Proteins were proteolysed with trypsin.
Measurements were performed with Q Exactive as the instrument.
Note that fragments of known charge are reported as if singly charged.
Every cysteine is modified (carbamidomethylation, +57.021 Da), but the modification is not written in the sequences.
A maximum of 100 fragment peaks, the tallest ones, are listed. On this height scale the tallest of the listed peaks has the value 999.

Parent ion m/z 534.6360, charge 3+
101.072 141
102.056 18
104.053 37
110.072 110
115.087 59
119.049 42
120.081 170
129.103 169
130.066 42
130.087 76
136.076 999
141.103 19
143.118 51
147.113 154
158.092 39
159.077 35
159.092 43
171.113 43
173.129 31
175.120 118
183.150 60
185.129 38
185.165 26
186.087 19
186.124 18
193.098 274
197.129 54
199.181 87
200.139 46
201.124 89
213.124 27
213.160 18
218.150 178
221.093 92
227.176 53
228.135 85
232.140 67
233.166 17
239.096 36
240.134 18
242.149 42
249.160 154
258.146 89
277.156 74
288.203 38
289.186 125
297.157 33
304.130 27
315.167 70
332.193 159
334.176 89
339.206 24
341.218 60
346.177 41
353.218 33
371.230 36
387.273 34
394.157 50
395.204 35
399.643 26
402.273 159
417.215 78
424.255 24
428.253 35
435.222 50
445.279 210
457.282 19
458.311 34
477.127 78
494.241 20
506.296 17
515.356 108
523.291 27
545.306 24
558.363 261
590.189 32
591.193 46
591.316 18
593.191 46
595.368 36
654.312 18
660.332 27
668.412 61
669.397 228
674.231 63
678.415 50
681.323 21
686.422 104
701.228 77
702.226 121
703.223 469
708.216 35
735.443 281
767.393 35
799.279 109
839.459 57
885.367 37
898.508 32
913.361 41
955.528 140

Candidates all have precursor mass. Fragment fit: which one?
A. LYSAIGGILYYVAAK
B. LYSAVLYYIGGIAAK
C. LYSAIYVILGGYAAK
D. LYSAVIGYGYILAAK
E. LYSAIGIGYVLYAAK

It is D, LYSAVIGYGYILAAK. b and y ions that find a matching peak: 5 for A, 7 for B, 5 for C, 11 for D and 5 for E.

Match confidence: 99%
Identified fragments:
147.113  y1
218.150  y2
289.186  y3
402.273  y4
515.356  y5
678.415  y6
735.443  y7
898.508  y8
955.528  y9
277.156  b2
435.222  b4
129.103  y1-18
130.087  y1-17
200.139  y2-18
201.124  y2-17
346.177  b3-18
417.215  b4-18
249.160  a2
240.134  SAV-18 internal
258.146  SAV internal
334.176  IGY internal
341.218  AVIG internal
371.230  SAVI internal
136.076  Imm-Y